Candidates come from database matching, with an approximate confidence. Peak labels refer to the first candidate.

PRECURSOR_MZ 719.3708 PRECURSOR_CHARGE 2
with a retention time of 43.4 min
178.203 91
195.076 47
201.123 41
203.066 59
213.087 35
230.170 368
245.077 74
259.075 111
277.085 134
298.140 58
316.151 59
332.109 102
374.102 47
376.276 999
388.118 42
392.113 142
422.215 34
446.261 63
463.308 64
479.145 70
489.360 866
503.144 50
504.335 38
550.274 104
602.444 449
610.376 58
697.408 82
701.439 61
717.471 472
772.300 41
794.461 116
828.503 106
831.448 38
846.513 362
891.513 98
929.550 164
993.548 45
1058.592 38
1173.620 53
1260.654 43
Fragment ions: 376.28 = y1, 489.36 = y2, 717.47 = y4, 602.44 = y3, 230.17 = cleaved tag, 846.51 = y5, 929.55 = y6-64, 392.11 = internal DEM[Oxidation], 277.09 = internal EM[Oxidation], 259.08 = internal EM[Oxidation]-18, 828.50 = y5-18, 332.11 = internal SDE, 245.08 = internal DE, 479.15 = internal SDEM[Oxidation], 316.15 = b3, 203.07 = internal SD, 298.14 = b3-18, 1173.62 = y8-64, 374.10 = internal DEM[Oxidation]-18, 993.55 = y6, 1260.65 = y9-64, 201.12 = b2, 772.30 = b7-64, 1058.59 = y7-64
Interpretation: ISDEM[Oxidation]EDIIK[TMT6plex]
Confidence in the match: confident, 99%
Runners-up: nothing close
Modifications: oxidation on M5 and a TMT 6/10/11-plex tag on K10; Calculated mass: 1436.7272 Da; Mass error: -0.1 ppm; Share of listed intensity explained: 83%; Cleavages seen: 8 of 9; Protein: Gamma-glutamylcyclotransferase (Ggct, Q9D7X8); Residues: 172-181; Species: Mus musculus; Measured neutral mass: 1436.727 Da

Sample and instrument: The sample is from Mus musculus. Recorded for this sample: run type: fraction series; material: liver; genotype: Hlcs floxed; time: 24 h fasted; tmt mix: eGFP-injected control and iCre-injected Hlcs liver knockout; fraction: 15. Enzyme used for proteolysis: trypsin. For these measurements the instrument was Orbitrap Fusion Lumos and fragmentation was done by HCD.